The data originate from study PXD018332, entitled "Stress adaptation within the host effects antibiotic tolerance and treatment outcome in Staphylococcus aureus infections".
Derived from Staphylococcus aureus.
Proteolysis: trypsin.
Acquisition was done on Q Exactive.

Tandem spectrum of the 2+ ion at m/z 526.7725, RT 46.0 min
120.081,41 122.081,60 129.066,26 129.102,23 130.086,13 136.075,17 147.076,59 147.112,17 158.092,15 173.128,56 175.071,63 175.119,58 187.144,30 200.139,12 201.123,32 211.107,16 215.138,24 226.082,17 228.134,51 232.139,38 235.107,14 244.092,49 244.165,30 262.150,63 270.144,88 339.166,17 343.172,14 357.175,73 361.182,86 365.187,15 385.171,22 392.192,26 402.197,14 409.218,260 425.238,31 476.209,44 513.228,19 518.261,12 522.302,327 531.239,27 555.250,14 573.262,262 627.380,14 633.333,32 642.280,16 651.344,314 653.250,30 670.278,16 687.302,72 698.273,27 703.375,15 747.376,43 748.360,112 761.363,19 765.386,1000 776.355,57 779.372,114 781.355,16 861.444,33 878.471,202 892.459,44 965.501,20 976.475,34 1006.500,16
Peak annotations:
175.119	y1+ +R
262.150	y2+ +S
409.218	y3+ +F
522.302	y4+ +I
651.344	y5+ +E
765.386	y6+ +N
878.471	y7+ +I
965.501	y8+ +S
175.071	b2+ +SS
402.197	b4+ +IN
531.239	b5+ +E
158.092	y1-NH3+
392.192	y3-NH3+
633.333	y5-H2O+
747.376	y6-H2O+
748.360	y6-NH3+
861.444	y7-NH3+
270.144	b3-H2O+
385.171	b4-NH3+
513.228	b5-H2O+
147.076	a2+
518.261	precursor-NH3++
173.128	internal SI-CO
200.139	internal IN-CO
201.123	internal SI
226.082	internal NE-H2O
228.134	internal IN
235.107	internal FS
244.092	internal NE
339.166	internal INE-H2O
357.175	internal INE
120.081	imm F
ID: SSINEIFSR, secure, 99%
Molecular formula: C45H73N13O16; Calculated mass: 1051.5298 Da; Error: +0.6 ppm; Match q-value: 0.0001; From protein: TelA-like protein SAV1406 (SAV1406, P60107); Location: 121-129; Taxon: Staphylococcus aureus; Measured neutral mass: 1051.530 Da; Residues the ladder does not order: none